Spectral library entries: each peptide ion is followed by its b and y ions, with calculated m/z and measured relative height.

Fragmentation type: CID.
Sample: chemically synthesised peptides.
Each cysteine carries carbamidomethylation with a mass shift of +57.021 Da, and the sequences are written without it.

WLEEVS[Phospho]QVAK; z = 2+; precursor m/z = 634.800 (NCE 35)
218.150 170 y2
300.171 609 b2
317.218 110 y3
356.175 70 y6++
420.697 20 y7++
429.213 300 b3
445.277 170 y4
485.218 70 y8++
541.760 629 y9++
558.256 380 b4
612.275 999 y5
657.324 210 b5
711.344 310 y6
824.323 40 b6
840.386 90 y7
952.381 360 b7
969.429 779 y8
1051.450 90 b8
1082.513 120 y9
1122.487 150 b9

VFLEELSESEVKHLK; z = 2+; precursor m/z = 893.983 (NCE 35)
260.197 37 y2
360.228 62 b3
397.256 395 y3
485.272 49 y8++
489.271 86 b4
525.351 234 y4
528.788 25 y9++
585.330 62 y10++
618.313 136 b5
624.419 271 y5
649.851 148 y11++
695.859 49 b12++
714.372 222 y12++
731.397 185 b6
753.462 148 y6
764.388 284 b13++
770.914 617 y13++
818.429 74 b7
820.930 752 b14++
840.494 617 y7
844.449 210 y14++
947.472 111 b8
969.536 321 y8
1034.504 37 b9
1056.568 999 y9
1163.547 123 b10
1169.652 493 y10
1262.615 185 b11
1298.695 296 y11
1390.710 25 b12
1427.738 160 y12
1527.769 25 b13
1540.822 86 y13
1640.853 49 b14

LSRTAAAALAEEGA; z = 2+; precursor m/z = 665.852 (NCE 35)
201.123 10 b2
276.119 40 y3
357.224 20 b3
371.714 50 b8++
405.162 30 y4
428.256 20 b9++
458.272 40 b4
463.775 60 b10++
476.199 100 y5
528.296 70 b11++
529.309 90 b5
565.794 60 y12++
589.283 120 y6
592.817 200 b12++
600.346 160 b6
609.310 80 y13++
621.328 999 b13++
671.383 30 b7
731.357 50 y8
742.421 140 b8
802.394 40 y9
855.505 250 b9
873.431 20 y10
926.542 190 b10
974.479 20 y11
1055.584 120 b11
1130.580 30 y12

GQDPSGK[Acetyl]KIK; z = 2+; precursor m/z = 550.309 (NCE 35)
186.087 80 b2
260.197 30 y2
301.114 180 b3
351.729 20 y6++
388.292 40 y3
400.255 999 y7++
457.769 340 y8++
477.256 10 b9++
485.199 20 b5
521.798 10 y9++
542.221 250 b6
558.397 10 y4
615.419 40 y5
702.451 60 y6
712.326 60 b7
799.504 809 y7
840.421 20 b8
914.531 230 y8
953.505 100 b9